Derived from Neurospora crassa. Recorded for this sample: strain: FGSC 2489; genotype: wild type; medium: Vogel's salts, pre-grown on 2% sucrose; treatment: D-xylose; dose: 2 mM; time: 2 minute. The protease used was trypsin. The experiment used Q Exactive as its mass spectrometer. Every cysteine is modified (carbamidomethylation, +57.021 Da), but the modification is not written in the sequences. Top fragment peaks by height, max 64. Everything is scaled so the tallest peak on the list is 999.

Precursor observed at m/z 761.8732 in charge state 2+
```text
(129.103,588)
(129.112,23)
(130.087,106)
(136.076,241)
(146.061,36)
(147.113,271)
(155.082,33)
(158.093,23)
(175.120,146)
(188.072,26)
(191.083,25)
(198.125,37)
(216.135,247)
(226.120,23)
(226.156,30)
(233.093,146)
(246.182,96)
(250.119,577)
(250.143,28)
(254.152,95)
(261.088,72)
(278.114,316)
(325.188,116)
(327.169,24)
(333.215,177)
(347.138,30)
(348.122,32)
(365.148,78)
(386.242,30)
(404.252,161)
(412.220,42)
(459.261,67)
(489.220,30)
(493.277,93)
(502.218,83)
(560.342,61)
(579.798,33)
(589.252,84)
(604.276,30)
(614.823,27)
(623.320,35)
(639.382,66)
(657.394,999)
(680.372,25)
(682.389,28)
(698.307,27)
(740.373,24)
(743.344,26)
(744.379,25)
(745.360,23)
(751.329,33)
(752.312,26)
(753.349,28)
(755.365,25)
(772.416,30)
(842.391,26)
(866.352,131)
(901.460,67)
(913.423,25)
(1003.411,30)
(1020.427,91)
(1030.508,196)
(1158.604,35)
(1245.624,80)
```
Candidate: NYSKEEDPGVASVK, probability 99%
Modified residues: none
Formula: C65H103N17O25
Calculated monoisotopic mass: 1521.7311 Da
Precursor error: +0.5 ppm
Share of listed intensity explained: 82%
Bond coverage: 12 of 13
Taxon: Neurospora crassa
Neutral mass: 1521.732 Da
Ion assignments: 129.10: y1-H2O, 130.09: y1-NH3, 136.08: imm(Y), 147.11: y1, 155.08: int PG, 198.13: int SK-H2O, 216.14: int SK, 246.18: y2, 250.12: a2, 254.15: int PGV, 261.09: b2-NH3, 278.11: b2, 325.19: int PGVA, 333.22: y3, 347.14: b3-H2O, 348.12: b3-NH3, 365.15: b3, 386.24: y4-H2O, 404.25: y4, 412.22: int PGVAS, 502.22: int KEED, 560.34: y6, 579.80: y11(2+), 604.28: b5-H2O, 623.32: y12(2+), 639.38: y7-H2O, 657.39: y7, 751.33: b6, 772.42: y8, 866.35: b7, 901.46: y9, 1003.41: b9-NH3, 1020.43: b9, 1030.51: y10, 1158.60: y11, 1245.62: y12